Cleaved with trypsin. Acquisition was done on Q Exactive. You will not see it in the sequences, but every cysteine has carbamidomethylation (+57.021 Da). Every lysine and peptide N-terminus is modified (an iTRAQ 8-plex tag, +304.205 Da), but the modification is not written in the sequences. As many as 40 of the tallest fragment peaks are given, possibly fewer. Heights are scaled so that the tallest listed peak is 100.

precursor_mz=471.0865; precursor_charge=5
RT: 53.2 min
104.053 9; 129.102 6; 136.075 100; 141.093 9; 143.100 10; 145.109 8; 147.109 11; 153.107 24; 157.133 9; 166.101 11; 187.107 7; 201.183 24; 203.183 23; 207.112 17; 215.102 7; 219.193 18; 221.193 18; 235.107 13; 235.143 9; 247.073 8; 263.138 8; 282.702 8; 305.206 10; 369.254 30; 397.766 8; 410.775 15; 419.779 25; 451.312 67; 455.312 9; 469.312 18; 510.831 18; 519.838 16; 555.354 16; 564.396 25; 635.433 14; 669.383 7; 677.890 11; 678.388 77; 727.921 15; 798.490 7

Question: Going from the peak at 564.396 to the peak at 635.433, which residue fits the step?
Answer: Observed 71.037, residue mass 71.037, matched to alanine (A).

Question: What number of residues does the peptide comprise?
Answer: Number of residues: 13.

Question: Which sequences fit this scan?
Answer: KTVTAMDVVYALK
Confidence in the match: 0.99

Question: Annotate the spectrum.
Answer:
- 451.312: y1
- 564.396: y2
- 282.702: y2^2
- 635.433: y3
- 798.490: y4
- 369.254: b1^2
- 419.779: b2^2
- 469.312: b3^2
- 519.838: b4^2
- 555.354: b5^2
- 678.388: b7^2
- 727.921: b8^2
- 410.775: b2-H2O^2
- 510.831: b4-H2O^2
- 669.383: b7-H2O^2
- 187.107: int. DV-CO
- 207.112: int. YA-CO
- 215.102: int. DV
- 235.107: int. YA
- 235.143: int. VY-CO
- 247.073: int. MD
- 263.138: int. VY
- 104.053: Imm-M
- 136.075: Imm-Y
- 305.206: whole tag

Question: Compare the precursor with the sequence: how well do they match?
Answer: Error -4.3 ppm vs. calculated m/z 471.0885.